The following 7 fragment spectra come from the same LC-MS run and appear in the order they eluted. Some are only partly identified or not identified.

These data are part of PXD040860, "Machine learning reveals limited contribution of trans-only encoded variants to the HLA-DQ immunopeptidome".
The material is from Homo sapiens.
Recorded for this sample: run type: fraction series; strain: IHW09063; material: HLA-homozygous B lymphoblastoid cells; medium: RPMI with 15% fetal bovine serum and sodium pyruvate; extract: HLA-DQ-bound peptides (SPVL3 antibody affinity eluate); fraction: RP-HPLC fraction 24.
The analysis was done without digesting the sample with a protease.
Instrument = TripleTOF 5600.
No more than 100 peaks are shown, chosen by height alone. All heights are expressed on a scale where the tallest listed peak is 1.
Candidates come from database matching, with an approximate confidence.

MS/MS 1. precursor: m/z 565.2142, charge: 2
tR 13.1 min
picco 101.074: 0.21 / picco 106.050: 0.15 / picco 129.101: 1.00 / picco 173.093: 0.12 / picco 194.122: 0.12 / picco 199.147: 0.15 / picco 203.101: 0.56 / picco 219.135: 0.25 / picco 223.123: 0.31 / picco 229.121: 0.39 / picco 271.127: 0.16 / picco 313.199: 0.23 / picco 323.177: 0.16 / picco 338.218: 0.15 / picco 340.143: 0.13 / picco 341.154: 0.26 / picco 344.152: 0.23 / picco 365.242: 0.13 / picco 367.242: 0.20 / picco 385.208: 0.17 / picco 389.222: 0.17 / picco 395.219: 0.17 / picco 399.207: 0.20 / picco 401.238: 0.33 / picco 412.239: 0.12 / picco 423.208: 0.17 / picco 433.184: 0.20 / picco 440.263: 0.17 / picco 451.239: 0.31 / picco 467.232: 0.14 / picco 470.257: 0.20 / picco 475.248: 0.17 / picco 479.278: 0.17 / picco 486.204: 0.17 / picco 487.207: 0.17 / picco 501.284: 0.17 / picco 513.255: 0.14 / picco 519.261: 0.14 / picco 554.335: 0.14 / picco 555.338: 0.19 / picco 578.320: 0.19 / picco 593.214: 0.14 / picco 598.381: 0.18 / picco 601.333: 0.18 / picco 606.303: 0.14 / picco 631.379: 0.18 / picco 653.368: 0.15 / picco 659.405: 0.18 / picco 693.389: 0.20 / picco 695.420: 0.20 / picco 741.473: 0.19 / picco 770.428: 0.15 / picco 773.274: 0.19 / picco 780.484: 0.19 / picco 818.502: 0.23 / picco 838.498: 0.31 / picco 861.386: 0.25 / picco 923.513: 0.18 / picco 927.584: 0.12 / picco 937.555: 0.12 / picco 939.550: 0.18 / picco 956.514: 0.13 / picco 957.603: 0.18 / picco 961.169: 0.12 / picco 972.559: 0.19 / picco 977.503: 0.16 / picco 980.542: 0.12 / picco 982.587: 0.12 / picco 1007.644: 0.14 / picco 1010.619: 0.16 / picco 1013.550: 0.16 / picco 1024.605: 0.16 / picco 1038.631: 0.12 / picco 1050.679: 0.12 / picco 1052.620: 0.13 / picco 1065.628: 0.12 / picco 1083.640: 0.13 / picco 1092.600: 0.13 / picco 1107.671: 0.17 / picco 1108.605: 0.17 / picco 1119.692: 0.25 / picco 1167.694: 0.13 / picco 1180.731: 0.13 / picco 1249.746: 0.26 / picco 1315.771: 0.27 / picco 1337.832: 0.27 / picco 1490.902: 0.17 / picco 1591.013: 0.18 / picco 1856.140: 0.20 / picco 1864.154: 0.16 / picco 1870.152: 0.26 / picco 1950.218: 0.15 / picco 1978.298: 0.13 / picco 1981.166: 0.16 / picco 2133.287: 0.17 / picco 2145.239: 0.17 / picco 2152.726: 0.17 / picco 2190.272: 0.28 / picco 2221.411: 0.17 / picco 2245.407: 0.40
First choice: none found
Measured neutral mass: 1128.414 Da

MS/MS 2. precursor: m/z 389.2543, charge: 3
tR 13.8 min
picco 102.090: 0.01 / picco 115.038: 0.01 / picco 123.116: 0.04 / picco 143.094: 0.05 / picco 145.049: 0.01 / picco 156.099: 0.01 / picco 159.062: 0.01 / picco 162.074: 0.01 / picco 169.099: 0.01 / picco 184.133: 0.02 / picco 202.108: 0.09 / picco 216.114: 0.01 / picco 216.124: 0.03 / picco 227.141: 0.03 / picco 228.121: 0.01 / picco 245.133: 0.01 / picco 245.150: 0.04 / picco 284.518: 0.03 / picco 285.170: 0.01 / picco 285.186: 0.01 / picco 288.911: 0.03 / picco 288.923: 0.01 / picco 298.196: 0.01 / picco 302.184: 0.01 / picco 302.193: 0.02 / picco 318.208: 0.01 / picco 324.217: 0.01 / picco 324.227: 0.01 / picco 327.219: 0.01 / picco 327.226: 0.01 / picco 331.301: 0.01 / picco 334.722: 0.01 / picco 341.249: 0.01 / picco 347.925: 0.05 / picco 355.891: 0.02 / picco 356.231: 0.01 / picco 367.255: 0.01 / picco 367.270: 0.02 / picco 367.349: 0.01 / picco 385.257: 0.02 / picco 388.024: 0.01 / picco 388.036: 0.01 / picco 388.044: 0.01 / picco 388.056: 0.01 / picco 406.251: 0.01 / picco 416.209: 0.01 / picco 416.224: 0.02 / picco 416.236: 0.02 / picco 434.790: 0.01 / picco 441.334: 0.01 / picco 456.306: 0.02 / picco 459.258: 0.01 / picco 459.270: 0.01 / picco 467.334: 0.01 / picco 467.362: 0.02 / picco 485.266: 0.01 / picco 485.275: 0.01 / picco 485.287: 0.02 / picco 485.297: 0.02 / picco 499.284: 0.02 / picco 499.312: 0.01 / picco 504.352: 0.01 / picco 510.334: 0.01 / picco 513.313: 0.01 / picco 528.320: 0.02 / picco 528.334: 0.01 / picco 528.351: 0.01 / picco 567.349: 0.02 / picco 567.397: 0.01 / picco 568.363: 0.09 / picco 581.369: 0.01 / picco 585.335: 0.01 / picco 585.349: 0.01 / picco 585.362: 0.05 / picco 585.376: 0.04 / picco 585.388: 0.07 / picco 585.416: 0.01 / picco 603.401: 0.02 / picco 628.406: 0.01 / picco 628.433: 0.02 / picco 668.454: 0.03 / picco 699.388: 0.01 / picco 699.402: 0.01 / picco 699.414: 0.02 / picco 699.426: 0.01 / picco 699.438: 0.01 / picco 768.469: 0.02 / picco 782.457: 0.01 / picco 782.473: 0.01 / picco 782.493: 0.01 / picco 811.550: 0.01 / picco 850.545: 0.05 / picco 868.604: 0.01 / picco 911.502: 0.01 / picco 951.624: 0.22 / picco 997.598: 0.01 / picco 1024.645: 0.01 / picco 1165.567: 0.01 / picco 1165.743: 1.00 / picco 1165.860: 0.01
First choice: unassigned
Measured neutral mass: 1164.741 Da

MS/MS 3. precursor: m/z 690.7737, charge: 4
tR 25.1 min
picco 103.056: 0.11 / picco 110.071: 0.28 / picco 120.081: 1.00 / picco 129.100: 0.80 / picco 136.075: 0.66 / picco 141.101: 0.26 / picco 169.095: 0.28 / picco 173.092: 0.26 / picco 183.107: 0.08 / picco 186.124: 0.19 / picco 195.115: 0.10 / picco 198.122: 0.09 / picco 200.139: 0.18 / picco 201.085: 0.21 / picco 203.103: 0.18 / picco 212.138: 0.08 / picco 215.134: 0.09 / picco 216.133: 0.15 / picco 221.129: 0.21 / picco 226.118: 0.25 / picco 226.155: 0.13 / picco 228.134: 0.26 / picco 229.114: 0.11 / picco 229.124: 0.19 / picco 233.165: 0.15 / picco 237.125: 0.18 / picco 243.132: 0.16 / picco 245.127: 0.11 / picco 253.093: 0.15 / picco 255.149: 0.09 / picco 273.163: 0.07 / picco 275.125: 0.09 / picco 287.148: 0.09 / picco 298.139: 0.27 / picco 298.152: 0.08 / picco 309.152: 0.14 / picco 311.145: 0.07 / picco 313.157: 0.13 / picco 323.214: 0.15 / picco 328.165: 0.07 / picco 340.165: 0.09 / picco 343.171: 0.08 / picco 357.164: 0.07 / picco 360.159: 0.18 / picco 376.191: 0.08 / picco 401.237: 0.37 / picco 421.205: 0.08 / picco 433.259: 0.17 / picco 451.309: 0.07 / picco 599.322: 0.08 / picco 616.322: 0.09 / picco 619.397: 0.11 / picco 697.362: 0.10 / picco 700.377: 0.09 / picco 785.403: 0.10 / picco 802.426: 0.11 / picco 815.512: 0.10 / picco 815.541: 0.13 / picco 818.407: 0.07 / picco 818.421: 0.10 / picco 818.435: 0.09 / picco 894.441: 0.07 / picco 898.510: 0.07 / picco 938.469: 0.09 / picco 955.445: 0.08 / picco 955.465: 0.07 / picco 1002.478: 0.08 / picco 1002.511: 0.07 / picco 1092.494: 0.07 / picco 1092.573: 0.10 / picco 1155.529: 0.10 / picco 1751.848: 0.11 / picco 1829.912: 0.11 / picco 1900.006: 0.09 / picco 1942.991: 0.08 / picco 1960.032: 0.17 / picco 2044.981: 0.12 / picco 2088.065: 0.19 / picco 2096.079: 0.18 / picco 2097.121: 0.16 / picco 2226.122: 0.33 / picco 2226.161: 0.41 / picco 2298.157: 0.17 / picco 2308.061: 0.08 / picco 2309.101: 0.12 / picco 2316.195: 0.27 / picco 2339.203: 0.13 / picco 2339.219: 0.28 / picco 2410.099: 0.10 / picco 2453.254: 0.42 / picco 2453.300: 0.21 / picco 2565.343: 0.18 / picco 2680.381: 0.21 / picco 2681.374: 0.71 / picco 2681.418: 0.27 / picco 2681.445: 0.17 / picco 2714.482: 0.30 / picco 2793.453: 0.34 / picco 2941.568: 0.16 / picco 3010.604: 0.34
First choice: none found
Measured neutral mass: 2759.066 Da

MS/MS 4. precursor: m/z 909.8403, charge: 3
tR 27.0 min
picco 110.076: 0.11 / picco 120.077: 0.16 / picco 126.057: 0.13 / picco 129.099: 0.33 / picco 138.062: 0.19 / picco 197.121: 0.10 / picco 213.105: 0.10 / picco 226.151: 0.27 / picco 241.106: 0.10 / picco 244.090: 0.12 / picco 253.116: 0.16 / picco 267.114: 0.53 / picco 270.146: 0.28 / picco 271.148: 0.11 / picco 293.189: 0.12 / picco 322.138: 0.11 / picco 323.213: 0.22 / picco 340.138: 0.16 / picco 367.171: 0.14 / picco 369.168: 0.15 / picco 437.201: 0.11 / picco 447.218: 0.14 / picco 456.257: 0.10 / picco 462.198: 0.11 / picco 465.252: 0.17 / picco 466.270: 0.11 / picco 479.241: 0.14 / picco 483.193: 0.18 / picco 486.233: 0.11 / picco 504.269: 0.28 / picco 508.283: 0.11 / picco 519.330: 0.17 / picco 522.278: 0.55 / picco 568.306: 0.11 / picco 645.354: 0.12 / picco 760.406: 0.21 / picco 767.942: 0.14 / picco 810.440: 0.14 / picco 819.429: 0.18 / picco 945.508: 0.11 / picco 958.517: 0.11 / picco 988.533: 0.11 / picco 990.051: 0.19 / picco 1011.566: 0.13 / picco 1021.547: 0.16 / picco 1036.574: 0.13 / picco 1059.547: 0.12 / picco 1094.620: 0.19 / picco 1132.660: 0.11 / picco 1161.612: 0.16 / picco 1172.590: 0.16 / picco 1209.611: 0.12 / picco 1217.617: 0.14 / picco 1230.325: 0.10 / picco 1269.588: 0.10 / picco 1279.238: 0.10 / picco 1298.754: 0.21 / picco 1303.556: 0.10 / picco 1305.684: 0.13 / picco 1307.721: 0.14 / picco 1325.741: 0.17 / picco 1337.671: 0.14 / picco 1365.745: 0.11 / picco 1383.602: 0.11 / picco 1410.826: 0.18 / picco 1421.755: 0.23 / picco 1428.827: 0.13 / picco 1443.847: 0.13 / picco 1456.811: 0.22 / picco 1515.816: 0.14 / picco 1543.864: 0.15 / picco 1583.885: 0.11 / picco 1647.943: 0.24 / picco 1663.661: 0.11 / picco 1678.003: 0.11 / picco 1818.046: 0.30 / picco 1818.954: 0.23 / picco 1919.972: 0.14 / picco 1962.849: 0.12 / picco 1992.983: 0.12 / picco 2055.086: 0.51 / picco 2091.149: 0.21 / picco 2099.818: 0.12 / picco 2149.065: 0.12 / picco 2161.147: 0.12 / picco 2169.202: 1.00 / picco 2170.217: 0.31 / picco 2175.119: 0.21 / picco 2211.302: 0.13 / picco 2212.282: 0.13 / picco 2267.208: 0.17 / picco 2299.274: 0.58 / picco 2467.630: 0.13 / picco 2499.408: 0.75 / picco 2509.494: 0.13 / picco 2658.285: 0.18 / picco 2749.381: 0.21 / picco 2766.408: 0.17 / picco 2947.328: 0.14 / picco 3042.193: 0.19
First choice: none found
Measured neutral mass: 2726.499 Da

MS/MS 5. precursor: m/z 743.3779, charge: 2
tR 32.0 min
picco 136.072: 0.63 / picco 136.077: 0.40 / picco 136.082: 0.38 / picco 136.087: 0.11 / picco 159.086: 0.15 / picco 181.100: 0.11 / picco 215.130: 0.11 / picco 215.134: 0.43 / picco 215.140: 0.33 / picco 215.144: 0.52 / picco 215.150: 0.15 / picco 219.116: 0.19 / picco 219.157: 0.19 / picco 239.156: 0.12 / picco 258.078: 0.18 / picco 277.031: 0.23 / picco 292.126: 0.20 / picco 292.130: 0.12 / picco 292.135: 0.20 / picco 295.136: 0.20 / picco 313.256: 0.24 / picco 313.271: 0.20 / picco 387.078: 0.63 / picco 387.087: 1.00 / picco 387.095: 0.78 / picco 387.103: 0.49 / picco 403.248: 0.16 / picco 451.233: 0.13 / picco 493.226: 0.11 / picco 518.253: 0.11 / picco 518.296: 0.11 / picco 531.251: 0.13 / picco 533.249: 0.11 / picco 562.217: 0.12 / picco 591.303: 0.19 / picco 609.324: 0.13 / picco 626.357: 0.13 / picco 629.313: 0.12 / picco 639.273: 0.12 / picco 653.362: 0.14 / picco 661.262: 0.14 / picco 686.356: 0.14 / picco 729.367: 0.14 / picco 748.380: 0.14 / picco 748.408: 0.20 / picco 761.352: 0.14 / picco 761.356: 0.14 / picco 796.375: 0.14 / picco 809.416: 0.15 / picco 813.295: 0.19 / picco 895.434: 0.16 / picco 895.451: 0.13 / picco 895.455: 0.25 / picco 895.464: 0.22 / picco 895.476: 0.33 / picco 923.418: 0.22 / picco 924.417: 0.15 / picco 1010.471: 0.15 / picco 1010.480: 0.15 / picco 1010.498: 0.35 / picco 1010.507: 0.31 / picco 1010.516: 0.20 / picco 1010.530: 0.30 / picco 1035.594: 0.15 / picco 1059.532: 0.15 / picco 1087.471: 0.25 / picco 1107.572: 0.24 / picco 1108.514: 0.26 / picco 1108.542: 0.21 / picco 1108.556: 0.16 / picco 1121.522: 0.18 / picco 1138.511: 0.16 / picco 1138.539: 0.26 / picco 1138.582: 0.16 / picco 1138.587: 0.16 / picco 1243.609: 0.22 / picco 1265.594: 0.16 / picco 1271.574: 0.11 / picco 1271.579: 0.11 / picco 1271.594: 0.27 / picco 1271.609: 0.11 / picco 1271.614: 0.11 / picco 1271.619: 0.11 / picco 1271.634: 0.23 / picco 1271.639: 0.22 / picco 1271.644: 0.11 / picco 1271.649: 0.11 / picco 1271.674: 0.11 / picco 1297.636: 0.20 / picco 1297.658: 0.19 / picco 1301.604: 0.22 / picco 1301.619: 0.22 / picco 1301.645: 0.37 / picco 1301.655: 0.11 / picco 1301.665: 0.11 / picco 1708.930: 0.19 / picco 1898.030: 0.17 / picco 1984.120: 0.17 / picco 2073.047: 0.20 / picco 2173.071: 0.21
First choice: ALYQDFVRDYPV (prob. 90%)
Modified residues: none | Cleavages seen: 8 of 11 | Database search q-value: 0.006 | Source protein: Gamma-enolase (ENO2, P09104) | Protein positions: 278-289 | Measured neutral mass: 1484.741 Da
Peaks accounted for:
136.077: imm(Y)
215.140: y2
493.226: y4
748.408: y6
895.464: y7
1010.498: y8
1108.542: b9
1121.522: y9-NH3
1138.539: y9
1243.609: a10
1271.609: b10
1301.619: y10

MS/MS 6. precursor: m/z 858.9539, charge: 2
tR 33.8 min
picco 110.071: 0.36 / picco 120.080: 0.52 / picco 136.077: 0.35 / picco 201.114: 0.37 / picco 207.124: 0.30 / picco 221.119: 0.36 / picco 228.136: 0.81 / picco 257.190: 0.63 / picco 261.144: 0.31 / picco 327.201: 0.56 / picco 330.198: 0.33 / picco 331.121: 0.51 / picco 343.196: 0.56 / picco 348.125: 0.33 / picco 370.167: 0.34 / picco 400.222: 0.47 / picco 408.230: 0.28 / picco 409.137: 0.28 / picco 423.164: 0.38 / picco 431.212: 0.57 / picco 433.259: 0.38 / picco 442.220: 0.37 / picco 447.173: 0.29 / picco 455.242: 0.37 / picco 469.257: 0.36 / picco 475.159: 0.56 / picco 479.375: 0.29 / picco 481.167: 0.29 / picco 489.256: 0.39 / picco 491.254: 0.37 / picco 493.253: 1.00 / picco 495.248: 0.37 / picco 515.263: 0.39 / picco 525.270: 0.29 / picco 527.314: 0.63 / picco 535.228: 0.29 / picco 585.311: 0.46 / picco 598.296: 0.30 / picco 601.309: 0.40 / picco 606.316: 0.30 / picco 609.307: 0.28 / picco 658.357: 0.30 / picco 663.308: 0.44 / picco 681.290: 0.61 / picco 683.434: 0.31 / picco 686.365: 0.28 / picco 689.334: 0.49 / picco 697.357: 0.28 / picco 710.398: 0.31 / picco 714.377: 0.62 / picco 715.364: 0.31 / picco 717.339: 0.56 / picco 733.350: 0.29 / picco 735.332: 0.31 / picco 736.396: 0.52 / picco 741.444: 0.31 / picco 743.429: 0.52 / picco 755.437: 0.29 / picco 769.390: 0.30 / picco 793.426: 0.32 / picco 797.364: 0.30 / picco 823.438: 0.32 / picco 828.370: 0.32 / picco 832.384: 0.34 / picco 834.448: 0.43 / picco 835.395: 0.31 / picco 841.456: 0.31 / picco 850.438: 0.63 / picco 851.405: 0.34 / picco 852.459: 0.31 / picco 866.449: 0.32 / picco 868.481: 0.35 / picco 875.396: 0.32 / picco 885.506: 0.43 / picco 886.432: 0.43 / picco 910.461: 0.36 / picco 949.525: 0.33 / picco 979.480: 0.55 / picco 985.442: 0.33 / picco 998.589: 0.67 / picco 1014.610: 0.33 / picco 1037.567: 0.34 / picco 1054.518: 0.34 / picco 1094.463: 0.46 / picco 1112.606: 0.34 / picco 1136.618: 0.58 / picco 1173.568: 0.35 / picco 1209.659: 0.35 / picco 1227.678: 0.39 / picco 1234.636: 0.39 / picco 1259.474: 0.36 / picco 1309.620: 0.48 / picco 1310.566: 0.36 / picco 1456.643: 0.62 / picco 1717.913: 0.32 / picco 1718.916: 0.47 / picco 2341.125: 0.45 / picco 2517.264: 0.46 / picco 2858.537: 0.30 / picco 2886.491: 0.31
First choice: KDVVVSKEDARAGSGAGA (prob. 60%); else SLFEKYVPYLMDVI (prob. 20%)
The fragments do not clearly separate these candidates.
Measured neutral mass: 1715.893 Da
Peaks accounted for (first sequence):
343.196: b3
717.339: y9
832.384: y10
850.438: prec-NH3++
868.481: b8-NH3
885.506: b8
1054.518: b10-NH3
1209.659: b11-H2O
1227.678: b11

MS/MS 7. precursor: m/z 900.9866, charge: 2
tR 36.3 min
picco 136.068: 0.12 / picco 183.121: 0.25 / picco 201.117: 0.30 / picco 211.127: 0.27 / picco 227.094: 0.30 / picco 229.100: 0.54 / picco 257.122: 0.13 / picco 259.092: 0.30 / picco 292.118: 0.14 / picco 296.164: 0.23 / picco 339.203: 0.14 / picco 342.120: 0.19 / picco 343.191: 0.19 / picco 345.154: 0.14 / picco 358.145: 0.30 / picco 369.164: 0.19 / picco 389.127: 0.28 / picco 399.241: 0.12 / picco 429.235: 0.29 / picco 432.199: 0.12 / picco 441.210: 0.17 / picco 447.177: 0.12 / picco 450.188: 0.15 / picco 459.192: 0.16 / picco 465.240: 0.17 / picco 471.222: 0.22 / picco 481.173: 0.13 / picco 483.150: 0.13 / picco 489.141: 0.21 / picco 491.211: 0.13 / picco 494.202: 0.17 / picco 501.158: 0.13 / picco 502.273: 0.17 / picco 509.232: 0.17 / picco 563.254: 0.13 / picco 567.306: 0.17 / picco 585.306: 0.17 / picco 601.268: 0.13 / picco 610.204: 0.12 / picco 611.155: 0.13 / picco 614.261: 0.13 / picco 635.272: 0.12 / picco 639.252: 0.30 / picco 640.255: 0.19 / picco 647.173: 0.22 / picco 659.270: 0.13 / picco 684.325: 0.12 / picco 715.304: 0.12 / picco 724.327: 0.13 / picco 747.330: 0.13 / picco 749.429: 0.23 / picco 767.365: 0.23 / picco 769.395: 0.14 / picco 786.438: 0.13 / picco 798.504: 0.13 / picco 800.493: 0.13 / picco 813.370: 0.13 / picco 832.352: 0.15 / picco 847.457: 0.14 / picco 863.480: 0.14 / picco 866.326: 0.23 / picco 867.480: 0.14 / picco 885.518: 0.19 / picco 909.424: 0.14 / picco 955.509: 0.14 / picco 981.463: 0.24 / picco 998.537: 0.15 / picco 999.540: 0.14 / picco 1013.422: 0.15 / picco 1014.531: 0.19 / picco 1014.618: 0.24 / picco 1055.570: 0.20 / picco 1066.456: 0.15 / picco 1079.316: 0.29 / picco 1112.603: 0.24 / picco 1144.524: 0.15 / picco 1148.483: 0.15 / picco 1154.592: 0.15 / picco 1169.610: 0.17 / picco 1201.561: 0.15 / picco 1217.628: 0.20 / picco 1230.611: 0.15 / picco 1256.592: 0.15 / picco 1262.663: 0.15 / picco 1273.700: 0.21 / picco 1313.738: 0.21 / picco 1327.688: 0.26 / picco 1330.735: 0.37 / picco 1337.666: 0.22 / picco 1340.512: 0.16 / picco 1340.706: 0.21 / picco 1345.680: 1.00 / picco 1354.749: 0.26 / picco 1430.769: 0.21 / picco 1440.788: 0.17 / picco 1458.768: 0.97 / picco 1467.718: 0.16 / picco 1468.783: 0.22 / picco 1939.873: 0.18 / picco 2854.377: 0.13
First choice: NNEIISNIRDSVINLS (prob. 85%)
Modified residues: none | Cleavages seen: 7 of 15 | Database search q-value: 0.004 | Source protein: Alpha-mannosidase 2 (MAN2A1, Q16706) | Protein positions: 65-80 | Measured neutral mass: 1799.959 Da
Peaks accounted for:
201.117: y2-H2O
229.100: b2
358.145: b3
429.235: y4-NH3
471.222: b4
585.306: b10++
767.365: b7-H2O
885.518: y8-H2O
998.537: y9-H2O
999.540: y9-H2O 13C
1112.603: y10-H2O
1169.610: b10
1217.628: y11
1256.592: b11
1313.738: y12-NH3
1330.735: y12
1337.666: b12-H2O
1440.788: a13
1468.783: b13